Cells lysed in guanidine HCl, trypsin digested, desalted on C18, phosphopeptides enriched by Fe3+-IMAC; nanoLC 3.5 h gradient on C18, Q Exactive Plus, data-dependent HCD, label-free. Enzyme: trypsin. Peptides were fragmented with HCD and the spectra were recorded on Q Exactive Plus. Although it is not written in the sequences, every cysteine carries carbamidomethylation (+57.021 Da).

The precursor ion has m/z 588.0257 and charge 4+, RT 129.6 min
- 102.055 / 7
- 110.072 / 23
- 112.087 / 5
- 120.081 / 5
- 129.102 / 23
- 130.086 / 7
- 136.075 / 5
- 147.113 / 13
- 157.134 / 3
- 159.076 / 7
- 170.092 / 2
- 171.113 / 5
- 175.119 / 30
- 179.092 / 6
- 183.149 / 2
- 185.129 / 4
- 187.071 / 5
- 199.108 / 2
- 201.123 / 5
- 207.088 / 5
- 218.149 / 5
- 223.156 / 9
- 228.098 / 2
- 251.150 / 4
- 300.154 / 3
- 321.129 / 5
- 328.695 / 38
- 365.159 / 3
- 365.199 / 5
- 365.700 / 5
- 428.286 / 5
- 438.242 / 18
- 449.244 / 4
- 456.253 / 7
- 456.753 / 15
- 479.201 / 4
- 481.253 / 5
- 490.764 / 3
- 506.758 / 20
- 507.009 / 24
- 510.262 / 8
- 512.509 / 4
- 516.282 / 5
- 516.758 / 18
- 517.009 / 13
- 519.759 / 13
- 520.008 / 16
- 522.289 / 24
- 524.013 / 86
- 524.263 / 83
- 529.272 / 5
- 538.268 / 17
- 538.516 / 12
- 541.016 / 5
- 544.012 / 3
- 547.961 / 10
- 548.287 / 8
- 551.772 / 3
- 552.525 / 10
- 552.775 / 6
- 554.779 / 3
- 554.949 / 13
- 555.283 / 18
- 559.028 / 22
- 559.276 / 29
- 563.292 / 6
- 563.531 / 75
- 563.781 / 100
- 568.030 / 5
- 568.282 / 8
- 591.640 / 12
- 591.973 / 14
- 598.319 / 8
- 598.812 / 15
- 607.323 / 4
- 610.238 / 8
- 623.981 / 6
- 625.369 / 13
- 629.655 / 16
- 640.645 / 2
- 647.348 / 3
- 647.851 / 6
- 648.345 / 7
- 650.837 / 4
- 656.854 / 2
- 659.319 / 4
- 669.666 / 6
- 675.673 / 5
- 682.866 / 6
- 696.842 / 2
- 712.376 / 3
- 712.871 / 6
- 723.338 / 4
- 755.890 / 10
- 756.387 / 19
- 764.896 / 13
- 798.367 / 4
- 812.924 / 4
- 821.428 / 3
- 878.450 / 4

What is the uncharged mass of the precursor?
Taking the proton mass 1.00728 off the m/z and then multiplying by 4 gives 2348.074 Da.

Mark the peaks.
ion	m/z
y1 +R	175.119
y5++	328.695
y10++	607.323
y11++ +V	656.854
y11+++	438.242
y12+++ +E	481.253
y13++ +S	764.896
y13+++	510.262
y14++ +L	821.428
y14+++	547.961
y15+++ +M	591.640
y16+++ +N	629.655
y17++++ +H	506.758
b2 +TG	159.076
y9-NH3++	563.292
y10-H2O++	598.319
y10-NH3++	598.812
y11-H2O++	647.851
y11-NH3++	648.345
y12-H2O++	712.376
y12-NH3++	712.871
y13-H2O++	755.890
y13-NH3++	756.387
y14-NH3++	812.924
y15-NH3++	878.450
b3-H3PO4	228.098
b4-H3PO4	365.159
b5-H3PO4	479.201
b6-H3PO4	610.238
b15-H3PO4++	798.367
parent-H3PO4++++	563.531
int. EVA	300.154
immonium E	102.055
immonium H	110.072
immonium R-NH3	112.087
y17++++ iso1	507.009
parent-H3PO4++++ iso1	563.781
y15+++ iso1	591.973

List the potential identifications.
TGS[+79.9663]HNMLSEVANSREPIRDR - 0.85; alternatively TGSHNMLSEVANS[+79.9663]REPIRDR - 0.10
The peaks do not settle the modification site.